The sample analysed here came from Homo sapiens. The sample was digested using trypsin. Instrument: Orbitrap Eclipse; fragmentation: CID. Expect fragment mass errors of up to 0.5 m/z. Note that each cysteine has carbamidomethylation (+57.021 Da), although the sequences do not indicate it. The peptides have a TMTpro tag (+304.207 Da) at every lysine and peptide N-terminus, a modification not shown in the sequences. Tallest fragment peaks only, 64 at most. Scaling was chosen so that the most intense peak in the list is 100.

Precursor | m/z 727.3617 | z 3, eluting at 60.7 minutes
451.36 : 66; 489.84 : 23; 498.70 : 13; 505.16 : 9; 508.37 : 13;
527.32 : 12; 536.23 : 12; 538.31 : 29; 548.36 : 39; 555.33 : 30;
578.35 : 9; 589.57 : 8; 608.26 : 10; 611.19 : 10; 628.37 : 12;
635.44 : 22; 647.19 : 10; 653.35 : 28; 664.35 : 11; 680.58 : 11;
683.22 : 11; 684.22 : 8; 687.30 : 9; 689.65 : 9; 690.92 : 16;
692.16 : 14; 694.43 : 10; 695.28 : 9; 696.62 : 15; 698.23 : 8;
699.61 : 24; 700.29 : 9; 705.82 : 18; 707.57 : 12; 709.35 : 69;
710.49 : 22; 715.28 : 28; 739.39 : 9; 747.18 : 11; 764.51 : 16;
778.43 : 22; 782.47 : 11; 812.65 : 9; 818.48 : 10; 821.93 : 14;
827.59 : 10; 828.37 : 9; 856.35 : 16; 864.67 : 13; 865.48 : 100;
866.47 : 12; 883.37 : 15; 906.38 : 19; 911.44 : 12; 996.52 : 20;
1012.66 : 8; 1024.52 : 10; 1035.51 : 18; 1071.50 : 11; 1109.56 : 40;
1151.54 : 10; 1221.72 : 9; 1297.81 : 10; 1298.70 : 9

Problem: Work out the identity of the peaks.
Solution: {"451.36": "y1 +K", "538.31": "y2 +S", "653.35": "y3 +D", "782.47": "y4 +E", "911.44": "y5 +E", "1071.50": "y6 +C", "536.23": "y6 2+", "608.26": "b3 +SES", "739.39": "b4 +M", "883.37": "b6 +GS", "996.52": "b7 +L", "498.70": "b7 2+", "1109.56": "b8 +L", "555.33": "b8 2+", "764.51": "b11 2+ +CEE", "865.48": "b13 2+ +DS", "489.84": "b7-H2O 2+", "690.92": "b10-H2O 2+", "635.44": "b9 2+ or y3-H2O"}

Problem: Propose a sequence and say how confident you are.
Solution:
#1 SESMGSLLCEEDSK (99%)

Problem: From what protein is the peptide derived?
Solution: Sorbin and SH3 domain-containing protein 2 (SORBS2, O94875), residues 402 to 415.

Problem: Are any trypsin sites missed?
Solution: It has none.

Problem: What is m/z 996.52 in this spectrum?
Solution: What appears at m/z 996.52 is b7, namely the first 7 residues (SESMGSL), charge 1+.